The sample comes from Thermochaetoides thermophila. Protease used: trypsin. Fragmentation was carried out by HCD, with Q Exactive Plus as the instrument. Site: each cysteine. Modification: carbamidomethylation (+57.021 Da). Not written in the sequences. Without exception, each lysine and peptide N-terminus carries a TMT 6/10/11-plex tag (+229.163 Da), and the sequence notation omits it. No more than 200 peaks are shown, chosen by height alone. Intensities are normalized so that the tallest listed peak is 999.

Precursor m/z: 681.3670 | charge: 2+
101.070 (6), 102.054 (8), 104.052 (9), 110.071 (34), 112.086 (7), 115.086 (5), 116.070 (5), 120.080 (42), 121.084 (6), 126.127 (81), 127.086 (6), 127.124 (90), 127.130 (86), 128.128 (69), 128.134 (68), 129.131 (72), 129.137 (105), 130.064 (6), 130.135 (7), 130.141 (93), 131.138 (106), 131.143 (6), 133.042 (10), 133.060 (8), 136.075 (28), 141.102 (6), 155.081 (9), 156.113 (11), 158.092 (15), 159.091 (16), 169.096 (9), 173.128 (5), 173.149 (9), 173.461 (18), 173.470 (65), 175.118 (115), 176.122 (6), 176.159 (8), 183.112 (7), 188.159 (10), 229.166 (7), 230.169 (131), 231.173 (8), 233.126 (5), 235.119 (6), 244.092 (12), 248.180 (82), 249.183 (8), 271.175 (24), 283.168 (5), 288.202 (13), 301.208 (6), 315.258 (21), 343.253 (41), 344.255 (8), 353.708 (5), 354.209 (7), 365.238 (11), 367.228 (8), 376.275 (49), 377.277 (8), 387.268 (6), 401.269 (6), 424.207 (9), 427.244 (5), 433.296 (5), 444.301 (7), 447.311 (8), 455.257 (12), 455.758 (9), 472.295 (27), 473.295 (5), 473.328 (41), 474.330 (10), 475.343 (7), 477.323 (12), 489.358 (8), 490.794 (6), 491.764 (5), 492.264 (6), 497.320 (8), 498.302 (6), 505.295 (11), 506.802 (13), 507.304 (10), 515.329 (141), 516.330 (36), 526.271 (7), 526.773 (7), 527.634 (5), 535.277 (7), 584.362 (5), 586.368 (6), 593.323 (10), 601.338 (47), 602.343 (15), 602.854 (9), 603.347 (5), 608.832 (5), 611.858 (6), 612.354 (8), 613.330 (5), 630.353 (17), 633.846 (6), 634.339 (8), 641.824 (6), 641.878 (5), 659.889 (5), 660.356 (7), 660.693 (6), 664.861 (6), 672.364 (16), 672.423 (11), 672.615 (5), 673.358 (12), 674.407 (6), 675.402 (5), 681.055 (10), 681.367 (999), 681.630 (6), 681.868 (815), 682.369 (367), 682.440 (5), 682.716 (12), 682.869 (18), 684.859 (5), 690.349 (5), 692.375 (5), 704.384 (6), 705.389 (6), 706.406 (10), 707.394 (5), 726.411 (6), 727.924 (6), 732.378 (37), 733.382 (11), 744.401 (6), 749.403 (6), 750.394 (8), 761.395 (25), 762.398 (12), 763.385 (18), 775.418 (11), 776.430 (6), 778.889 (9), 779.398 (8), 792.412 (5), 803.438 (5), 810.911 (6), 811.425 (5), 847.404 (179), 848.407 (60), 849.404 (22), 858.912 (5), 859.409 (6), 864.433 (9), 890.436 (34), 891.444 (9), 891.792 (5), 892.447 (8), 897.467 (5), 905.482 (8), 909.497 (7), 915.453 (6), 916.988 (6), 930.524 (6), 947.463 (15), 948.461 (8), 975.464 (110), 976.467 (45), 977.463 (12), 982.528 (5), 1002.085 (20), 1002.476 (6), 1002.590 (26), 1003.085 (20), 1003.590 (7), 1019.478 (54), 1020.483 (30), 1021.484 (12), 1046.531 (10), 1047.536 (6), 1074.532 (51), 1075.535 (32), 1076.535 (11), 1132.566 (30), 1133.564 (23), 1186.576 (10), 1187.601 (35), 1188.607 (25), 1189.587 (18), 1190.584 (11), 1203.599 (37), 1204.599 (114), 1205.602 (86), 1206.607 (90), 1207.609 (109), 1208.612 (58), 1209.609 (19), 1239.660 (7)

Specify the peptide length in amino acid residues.
The peptide has 9 residues.

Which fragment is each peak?
681.367 [precursor++]; 681.868 [precursor++ isotope]; 682.369 [precursor++ 2nd isotope]; 847.404 [b5+]; 515.329 [y4+]; 230.169 [cleaved tag]; 175.118 [y1+]; 975.464 [b6+]; 131.138 [tag reporter]; 129.137 [tag reporter]; 130.141 [tag reporter]; 127.124 [tag reporter]; 127.130 [tag reporter]; 126.127 [tag reporter]; 129.131 [tag reporter]; 128.128 [tag reporter]; 128.134 [tag reporter]; 848.407 [b5+ isotope]; 1019.478 [y8+]; 1074.532 [b7+]; 601.338 [b3+]; 976.467 [b6+ isotope]; 343.253 [b1+]; 732.378 [b4+]; 516.330 [y4+ isotope]; 890.436 [y7+]; 1075.535 [b7+ isotope]; 1020.483 [y8+ isotope]; 472.295 [b2+]; 761.395 [y6+]; 271.175 [y2-NH3+]; 849.404 [b5+ 2nd isotope]; 315.258 [a1+]; 682.869 [precursor++ 3rd isotope]; 630.353 [y5+]; 672.364 [precursor-H2O++]; 602.343 [b3+ isotope]; 947.463 [a6+]; 158.092 [y1-NH3+]; 288.202 [y2+]; 1021.484 [y8+ 2nd isotope]; 244.092 [DQ internal]; 977.463 [b6+ 2nd isotope]; 762.398 [y6+ isotope]; 733.382 [b4+ isotope]; 1076.535 [b7+ 2nd isotope]; 1046.531 [a7+]; 104.052 [immonium M]; 891.444 [y7+ isotope]; 892.447 [y7+ 2nd isotope]; 231.173 [cleaved tag isotope]; 102.054 [immonium E]; 344.255 [b1+ isotope]; 497.320 [y4-H2O+]; 948.461 [a6+ isotope]; 112.086 [immonium R-NH3]; 444.301 [a2+]; 130.135 [tag reporter]; 1047.536 [a7+ isotope]; 176.122 [y1+ isotope]; 498.302 [y4-NH3+]; 387.268 [y3+]; 101.070 [immonium Q]; 704.384 [a4+]; 131.143 [tag reporter]; 603.347 [b3+ 2nd isotope]; 473.295 [b2+ isotope]; 613.330 [y5-NH3+]

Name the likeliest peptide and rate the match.
#1 LEEMDQVLR [high]

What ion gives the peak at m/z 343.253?
Ion: b1+. m/z: 343.253. Corresponds to the first residue (L), charge 1+.

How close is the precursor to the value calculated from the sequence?
Referenced to the computed m/z of 681.3684, the error is -2.1 ppm.

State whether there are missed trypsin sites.
The peptide contains none.